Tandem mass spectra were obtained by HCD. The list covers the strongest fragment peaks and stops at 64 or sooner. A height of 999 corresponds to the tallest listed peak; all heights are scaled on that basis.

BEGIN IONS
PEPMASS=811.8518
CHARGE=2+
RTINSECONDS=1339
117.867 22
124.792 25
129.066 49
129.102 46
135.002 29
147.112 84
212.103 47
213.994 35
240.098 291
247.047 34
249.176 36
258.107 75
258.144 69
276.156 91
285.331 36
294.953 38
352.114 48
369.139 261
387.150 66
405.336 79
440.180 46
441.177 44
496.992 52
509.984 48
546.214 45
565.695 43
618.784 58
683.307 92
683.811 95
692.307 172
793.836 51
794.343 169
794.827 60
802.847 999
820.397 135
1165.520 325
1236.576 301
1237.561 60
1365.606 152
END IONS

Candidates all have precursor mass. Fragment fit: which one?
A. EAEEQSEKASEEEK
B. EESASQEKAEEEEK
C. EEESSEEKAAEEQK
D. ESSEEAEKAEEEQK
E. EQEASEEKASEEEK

Which one? E, EQEASEEKASEEEK. For the b and y ions, the match counts are 4 for A, 2 for B, 1 for C, 1 for D and 11 for E.

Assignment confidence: 0.99
Peaks accounted for:
y1-H2O 129.102
y1 147.112
b2-H2O 240.098
b2 258.107
y2-H2O 258.144
y2 276.156
b3-H2O 369.139
b3 387.150
b4-H2O 440.180
y11^2 618.784
y12^2 683.307
y12^2 13C 683.811
y6 692.307
precursor-H2O^2 802.847
y7 820.397
y10 1165.520
y11 1236.576
y12 1365.606